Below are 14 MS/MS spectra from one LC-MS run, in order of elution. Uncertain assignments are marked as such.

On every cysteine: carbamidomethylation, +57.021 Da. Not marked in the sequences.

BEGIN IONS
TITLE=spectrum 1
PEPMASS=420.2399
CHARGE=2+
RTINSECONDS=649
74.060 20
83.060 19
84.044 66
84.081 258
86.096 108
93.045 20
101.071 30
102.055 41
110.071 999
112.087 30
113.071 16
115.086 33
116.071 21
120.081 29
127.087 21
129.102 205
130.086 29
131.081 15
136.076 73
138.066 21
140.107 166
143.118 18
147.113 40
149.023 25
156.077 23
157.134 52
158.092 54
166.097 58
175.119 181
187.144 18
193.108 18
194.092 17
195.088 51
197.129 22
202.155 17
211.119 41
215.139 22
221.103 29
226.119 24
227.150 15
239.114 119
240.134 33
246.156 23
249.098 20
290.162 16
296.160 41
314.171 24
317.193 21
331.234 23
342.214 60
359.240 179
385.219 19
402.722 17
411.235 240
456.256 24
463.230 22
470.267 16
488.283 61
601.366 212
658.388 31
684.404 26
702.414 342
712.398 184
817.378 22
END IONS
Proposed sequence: HTLLNNK, 0.40
Fragment annotation: 74.060 (imm(T)); 84.081 (imm(K-NH3)); 86.096 (imm(L/I)); 110.071 (imm(H)); 129.102 (y1-H2O); 130.086 (y1-NH3); 147.113 (y1); 187.144 (TL-CO internal); 197.129 (TL-H2O internal); 211.119 (a2); 215.139 (TL internal); 221.103 (b2-H2O); 239.114 (b2); 411.235 (p-H2O²⁺); 488.283 (y4); 601.366 (y5); 684.404 (y6-H2O); 702.414 (y6)

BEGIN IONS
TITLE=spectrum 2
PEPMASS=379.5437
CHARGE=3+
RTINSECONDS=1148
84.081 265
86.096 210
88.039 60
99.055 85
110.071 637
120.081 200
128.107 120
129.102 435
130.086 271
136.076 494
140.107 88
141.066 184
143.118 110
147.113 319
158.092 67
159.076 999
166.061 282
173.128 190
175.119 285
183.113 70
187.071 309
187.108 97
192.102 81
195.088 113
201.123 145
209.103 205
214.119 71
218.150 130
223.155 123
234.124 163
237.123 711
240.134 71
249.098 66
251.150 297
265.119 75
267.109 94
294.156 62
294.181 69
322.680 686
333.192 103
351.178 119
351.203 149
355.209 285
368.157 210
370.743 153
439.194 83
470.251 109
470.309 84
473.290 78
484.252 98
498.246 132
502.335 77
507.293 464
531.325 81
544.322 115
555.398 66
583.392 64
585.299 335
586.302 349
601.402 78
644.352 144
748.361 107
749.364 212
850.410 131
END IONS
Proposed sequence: unknown

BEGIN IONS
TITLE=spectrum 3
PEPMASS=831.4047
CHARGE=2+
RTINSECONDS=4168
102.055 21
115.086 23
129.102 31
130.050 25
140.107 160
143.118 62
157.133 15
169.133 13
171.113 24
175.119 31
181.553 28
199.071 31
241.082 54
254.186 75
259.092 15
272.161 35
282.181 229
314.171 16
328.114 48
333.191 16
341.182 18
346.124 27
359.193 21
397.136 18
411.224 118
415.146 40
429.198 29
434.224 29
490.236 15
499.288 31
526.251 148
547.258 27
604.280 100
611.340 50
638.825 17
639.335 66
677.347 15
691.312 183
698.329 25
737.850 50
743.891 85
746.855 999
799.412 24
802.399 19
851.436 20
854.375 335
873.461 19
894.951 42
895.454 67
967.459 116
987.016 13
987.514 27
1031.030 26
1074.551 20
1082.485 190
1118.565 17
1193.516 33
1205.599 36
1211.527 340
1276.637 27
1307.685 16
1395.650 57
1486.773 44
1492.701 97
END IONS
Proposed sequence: no peptide assigned

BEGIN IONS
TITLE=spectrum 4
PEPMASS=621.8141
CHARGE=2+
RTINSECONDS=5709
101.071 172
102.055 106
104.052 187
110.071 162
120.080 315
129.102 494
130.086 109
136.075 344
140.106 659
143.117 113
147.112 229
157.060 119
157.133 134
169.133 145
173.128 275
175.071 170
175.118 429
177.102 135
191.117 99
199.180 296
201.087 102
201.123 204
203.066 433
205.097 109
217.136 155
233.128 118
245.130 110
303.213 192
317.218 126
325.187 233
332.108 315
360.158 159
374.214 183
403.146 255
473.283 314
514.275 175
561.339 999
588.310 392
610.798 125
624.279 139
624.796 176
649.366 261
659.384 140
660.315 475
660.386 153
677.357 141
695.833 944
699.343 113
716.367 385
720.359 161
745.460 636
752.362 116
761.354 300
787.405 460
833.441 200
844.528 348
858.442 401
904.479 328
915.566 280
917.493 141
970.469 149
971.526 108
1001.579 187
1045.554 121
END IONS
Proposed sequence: unidentified

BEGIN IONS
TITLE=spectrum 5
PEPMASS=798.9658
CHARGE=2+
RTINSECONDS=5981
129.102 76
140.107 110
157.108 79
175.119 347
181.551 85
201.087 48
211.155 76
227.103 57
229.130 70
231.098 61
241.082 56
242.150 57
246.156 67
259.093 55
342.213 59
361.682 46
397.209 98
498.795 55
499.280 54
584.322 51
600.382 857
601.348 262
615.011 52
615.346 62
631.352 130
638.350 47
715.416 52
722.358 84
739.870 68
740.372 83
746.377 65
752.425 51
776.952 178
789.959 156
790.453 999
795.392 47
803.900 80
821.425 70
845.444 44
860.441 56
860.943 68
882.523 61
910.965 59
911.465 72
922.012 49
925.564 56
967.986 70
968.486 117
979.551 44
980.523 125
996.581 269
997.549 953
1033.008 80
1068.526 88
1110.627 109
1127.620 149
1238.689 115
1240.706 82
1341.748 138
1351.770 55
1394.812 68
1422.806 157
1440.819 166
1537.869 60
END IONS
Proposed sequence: no reliable match

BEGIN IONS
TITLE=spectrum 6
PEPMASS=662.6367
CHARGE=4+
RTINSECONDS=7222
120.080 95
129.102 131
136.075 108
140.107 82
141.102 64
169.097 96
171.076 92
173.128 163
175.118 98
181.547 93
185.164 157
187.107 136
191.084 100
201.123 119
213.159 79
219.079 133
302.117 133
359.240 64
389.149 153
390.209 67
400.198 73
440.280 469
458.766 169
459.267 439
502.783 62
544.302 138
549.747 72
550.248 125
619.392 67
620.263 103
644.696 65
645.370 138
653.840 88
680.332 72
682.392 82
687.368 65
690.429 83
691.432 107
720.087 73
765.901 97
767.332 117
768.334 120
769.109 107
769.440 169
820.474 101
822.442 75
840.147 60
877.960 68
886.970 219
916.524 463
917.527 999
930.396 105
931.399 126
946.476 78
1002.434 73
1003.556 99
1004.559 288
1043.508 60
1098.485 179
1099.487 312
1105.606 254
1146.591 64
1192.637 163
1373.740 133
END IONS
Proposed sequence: unassigned
Part of the spectrum fits: MSTSPEAFLALR, 2+, precursor 661.84. Ions: 175.118 (y1); 219.079 (b2); 359.240 (y3); 619.392 (y5); 690.429 (y6); 916.524 (y8); 1003.556 (y9)

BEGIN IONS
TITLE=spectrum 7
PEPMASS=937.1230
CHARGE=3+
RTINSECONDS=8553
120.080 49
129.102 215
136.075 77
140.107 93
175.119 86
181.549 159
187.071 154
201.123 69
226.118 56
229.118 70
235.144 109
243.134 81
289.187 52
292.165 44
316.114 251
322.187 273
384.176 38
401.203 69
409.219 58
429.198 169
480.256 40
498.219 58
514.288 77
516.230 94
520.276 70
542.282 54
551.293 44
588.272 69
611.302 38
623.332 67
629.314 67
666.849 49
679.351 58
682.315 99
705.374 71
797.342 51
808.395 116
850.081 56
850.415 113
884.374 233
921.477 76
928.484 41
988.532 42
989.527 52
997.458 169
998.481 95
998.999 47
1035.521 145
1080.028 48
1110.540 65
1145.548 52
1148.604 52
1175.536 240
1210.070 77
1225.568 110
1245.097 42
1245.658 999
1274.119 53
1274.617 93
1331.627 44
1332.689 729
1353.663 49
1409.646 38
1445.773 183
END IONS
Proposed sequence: none found
Part of the spectrum fits: GEELLSPLNLEQAAYAR, 2+, precursor 937.49. Ions: 175.119 (y1); 187.071 (b2); 316.114 (b3); 409.219 (y3); 429.198 (b4); 480.256 (y4); 542.282 (b5); 551.293 (y5); 629.314 (b6); 679.351 (y6); 808.395 (y7); 921.477 (y8); 1035.521 (y9); 1148.604 (y10); 1245.658 (y11); 1332.689 (y12); 1445.773 (y13)

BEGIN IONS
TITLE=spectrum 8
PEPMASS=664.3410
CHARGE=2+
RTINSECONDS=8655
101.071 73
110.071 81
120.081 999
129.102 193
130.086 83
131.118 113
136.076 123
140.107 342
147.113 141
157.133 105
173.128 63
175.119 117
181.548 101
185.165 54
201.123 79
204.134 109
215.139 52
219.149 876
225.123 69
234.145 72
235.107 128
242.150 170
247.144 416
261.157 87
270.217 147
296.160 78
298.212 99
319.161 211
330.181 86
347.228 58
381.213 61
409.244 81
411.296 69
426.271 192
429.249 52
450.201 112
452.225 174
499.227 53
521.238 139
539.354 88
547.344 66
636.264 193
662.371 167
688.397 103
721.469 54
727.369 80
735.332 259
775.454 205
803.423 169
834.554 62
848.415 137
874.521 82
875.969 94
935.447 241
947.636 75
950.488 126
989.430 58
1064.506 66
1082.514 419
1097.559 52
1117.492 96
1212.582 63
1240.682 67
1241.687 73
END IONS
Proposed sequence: KTEQHSHSFVK, 0.35
Fragment annotation: 101.071 (imm(Q)); 110.071 (imm(H)); 120.081 (imm(F)); 129.102 (y1-H2O); 130.086 (y1-NH3); 147.113 (y1); 848.415 (b7); 935.447 (b8); 1064.506 (b9-H2O); 1082.514 (b9)

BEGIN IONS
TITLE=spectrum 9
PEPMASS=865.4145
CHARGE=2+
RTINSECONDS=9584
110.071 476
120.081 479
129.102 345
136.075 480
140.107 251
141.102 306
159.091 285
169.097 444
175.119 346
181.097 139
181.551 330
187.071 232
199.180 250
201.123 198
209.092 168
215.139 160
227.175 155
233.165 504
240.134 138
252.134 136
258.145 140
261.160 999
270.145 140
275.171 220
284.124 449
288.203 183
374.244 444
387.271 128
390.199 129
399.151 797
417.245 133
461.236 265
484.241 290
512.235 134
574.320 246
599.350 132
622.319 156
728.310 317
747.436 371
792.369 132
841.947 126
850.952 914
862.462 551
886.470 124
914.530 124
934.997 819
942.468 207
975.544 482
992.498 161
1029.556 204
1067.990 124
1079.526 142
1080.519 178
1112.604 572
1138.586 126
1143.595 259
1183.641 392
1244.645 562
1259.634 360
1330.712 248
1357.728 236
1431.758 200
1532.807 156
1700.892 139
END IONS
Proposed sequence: unassigned

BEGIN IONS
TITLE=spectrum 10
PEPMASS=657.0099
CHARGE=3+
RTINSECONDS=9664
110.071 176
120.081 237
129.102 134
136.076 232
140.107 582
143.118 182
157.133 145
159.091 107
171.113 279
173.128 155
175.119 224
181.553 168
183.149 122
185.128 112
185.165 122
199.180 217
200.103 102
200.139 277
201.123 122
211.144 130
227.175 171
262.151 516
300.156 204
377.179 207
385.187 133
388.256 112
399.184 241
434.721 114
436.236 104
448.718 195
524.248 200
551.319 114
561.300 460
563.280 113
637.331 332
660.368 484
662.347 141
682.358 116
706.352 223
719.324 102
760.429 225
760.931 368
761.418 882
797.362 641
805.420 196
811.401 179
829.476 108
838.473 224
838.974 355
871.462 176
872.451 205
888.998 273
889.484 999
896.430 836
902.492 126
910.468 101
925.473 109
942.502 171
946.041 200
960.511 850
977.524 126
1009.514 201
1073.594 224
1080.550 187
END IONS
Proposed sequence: no reliable match

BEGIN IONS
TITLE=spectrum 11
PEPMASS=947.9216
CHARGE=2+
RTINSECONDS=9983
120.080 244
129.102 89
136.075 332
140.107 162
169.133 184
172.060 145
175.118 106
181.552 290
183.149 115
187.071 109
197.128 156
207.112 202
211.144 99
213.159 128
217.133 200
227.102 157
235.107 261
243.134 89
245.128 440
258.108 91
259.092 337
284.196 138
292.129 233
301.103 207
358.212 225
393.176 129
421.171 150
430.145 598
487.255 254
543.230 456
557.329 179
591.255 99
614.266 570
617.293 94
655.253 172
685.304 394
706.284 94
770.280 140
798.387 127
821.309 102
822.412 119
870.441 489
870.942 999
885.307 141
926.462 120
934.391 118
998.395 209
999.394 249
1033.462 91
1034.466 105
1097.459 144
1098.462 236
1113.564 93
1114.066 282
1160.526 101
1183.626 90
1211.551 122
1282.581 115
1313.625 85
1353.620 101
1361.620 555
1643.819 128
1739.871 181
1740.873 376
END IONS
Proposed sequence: none found

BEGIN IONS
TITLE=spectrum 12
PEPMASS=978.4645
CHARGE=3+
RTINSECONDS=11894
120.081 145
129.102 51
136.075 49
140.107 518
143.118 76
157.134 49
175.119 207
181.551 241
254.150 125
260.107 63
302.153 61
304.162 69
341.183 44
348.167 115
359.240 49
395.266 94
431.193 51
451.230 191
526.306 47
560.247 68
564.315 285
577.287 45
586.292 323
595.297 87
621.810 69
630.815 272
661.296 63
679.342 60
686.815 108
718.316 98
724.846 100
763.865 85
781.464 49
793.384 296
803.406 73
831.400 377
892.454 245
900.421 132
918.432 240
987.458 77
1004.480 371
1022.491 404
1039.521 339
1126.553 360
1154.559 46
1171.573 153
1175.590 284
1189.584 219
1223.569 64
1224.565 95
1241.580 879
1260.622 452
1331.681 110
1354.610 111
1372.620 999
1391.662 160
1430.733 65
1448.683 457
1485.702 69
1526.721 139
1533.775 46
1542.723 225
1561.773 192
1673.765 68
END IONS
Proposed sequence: unidentified

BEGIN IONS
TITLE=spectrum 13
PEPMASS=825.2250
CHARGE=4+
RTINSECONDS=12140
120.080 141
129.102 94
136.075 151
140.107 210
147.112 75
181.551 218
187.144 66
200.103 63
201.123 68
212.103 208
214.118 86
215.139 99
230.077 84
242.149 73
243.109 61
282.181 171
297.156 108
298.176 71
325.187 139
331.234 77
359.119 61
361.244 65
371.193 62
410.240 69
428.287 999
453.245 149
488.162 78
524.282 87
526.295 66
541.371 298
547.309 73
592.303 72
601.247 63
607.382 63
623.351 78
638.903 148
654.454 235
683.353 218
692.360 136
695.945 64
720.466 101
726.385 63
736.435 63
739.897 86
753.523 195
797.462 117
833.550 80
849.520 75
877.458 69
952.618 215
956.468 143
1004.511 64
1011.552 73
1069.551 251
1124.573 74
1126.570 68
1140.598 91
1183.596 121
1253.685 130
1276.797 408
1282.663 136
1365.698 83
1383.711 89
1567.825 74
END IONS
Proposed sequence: no reliable match
Part of the spectrum fits: LEQLNQYPDFNNYLIFVLTK, 3+, precursor 824.76. Ions: 147.112 (y1); 361.244 (y3); 371.193 (b3); 607.382 (y5); 720.466 (y6); 833.550 (y7)

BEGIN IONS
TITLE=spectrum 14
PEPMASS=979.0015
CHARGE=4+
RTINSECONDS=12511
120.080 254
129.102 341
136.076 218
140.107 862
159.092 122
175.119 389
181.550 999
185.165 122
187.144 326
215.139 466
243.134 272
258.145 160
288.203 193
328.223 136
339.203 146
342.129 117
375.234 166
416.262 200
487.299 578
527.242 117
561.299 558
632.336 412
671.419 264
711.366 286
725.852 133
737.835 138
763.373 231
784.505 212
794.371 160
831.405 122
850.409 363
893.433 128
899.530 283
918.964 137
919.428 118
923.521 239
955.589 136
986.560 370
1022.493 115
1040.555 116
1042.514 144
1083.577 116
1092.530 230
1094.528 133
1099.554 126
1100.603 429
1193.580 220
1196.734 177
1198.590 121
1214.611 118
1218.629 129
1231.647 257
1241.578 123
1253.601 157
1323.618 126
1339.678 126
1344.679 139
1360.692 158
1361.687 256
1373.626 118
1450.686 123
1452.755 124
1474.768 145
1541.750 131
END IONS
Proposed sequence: TLLPNLYHVGGASWAGASGLLSSPIQETLESMAGEVTR, 0.90
Fragment annotation: 136.076 (imm(Y)); 159.092 (imm(W)); 175.119 (y1); 187.144 (a2); 215.139 (b2); 258.145 (SGL internal); 328.223 (b3); 339.203 (PIQ internal); 375.234 (y3); 561.299 (y5); 632.336 (y6); 725.852 (y13²⁺); 763.373 (y7); 850.409 (y8); 1083.577 (b22²⁺); 1092.530 (y10); 1193.580 (y11); 1360.692 (b27²⁺); 1450.686 (y13)

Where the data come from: Species in the dataset: Escherichia coli and Homo sapiens. Protein digestion was performed with trypsin. Instrument: Orbitrap Eclipse (fragmentation by HCD).